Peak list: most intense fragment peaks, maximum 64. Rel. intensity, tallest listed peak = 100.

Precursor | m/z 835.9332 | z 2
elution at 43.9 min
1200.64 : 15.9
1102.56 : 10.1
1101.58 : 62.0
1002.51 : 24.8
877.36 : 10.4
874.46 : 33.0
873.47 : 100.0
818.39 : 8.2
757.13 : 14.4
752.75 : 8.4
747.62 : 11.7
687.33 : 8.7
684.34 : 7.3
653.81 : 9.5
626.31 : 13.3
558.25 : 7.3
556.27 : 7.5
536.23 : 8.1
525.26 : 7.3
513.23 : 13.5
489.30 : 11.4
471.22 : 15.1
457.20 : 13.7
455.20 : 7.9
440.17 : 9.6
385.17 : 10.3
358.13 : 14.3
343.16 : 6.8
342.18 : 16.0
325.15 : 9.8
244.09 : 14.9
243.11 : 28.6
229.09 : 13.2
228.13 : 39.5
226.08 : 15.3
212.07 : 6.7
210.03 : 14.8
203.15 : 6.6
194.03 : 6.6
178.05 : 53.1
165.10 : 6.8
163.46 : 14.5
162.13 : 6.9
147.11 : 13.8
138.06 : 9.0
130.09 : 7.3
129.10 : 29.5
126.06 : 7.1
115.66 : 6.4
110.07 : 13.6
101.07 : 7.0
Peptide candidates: {"INNEVVEPSAEQITK": 0.99}
Mods: none
Precursor error: -0.3 ppm
Share of listed intensity explained: 52%
Bonds covered: 8 of 14
From protein: Histamine N-methyltransferase (HNMT, A0A4X1SZX3)
Position in protein: 83-97
Fragment matches: 101.07 = imm. Q; 129.10 = y1-H2O; 130.09 = y1-NH3; 147.11 = y1; 228.13 = b2; 325.15 = b3-NH3; 342.18 = b3; 343.16 = internal NEV; 358.13 = internal NNE; 385.17 = internal EPSA; 457.20 = internal NNEV; 471.22 = b4; 489.30 = y4; 513.23 = internal PSAEQ; 626.31 = internal PSAEQI; 873.47 = y8; 1002.51 = y9; 1101.58 = y10; 1200.64 = y11

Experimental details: Taxon: Sus scrofa domesticus. Sample conditions: strain: primary endometrial cells; material: extracellular vesicles from cell culture medium; medium: DMEM without fetal bovine serum. Proteolysis: trypsin. Acquired on Q Exactive.